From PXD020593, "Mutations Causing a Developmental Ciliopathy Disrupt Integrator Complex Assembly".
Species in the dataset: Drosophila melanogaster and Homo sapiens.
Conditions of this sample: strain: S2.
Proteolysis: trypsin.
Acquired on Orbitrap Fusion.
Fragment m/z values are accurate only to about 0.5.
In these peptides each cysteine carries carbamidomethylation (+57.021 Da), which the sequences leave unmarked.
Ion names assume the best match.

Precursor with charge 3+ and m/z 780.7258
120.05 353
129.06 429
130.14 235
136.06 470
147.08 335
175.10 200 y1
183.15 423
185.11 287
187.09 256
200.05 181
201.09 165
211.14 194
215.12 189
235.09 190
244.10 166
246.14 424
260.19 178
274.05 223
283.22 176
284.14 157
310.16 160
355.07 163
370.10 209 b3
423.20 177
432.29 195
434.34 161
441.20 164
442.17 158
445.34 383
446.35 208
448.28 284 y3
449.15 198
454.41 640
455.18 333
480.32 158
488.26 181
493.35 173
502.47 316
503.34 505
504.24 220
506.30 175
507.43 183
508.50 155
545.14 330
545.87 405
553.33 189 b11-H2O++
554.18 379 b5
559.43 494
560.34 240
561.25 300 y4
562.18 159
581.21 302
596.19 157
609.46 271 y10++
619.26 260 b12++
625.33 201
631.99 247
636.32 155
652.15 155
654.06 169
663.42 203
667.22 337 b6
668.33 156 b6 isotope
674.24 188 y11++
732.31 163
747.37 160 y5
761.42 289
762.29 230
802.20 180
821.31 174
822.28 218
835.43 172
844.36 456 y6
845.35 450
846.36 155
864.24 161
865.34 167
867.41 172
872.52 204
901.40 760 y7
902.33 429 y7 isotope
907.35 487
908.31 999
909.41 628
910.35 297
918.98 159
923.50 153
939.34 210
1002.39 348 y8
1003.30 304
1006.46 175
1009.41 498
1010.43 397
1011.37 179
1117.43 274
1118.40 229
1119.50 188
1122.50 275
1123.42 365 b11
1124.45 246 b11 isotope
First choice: TMHALIAQGAENTTGPWLCLR - 0.99
Mods: only the fixed ones | Elemental formula: C101H162N30O30S2 | Monoisotopic mass: 2339.1515 Da | Intensity explained: 21% | Bond coverage: 13 of 20 | Protein's organism: Drosophila melanogaster | Neutral mass: 2339.156 Da | Order taken from the database: T1-H3, A4-L5, A7-A10, C19-L20